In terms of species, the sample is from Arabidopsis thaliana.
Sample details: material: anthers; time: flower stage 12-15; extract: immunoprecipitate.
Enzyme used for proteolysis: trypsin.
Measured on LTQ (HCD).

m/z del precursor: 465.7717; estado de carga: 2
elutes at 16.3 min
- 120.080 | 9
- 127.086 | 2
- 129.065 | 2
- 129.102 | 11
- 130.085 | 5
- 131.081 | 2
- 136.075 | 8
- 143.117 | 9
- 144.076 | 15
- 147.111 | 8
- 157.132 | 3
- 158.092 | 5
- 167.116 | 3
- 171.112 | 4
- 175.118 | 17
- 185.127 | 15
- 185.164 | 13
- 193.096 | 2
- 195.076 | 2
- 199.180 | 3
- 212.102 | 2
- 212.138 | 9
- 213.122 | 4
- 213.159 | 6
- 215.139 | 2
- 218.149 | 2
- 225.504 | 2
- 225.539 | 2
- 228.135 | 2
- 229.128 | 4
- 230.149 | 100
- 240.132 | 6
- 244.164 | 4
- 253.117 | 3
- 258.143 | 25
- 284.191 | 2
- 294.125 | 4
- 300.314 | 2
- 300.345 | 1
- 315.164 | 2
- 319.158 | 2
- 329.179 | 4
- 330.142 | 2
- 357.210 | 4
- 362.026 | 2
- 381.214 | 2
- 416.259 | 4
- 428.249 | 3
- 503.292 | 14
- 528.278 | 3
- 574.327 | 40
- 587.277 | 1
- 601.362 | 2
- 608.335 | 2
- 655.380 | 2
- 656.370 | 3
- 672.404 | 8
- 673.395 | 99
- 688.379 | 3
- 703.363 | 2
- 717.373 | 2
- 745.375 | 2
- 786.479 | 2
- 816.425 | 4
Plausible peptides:
#1 (cam)-SIVASGLAR | 80%
#2 something unlisted | 20%
Matched peaks:
| m/z | ion |
|---|---|
| 143.117 | int VA-CO |
| 157.132 | int LA-CO |
| 158.092 | y1-NH3 |
| 171.112 | int VA |
| 175.118 | y1 |
| 185.127 | int LA |
| 185.164 | int IV-CO |
| 213.159 | int IV |
| 229.128 | y2-NH3 |
| 230.149 | a2 |
| 240.132 | b2-H2O |
| 258.143 | b2 |
| 315.164 | int VASG |
| 329.179 | int ASGL |
| 357.210 | b3 |
| 416.259 | y4 |
| 428.249 | b4 |
| 503.292 | y5 |
| 574.327 | y6 |
| 655.380 | y7-H2O |
| 656.370 | y7-NH3 |
| 673.395 | y7 |
| 786.479 | y8 |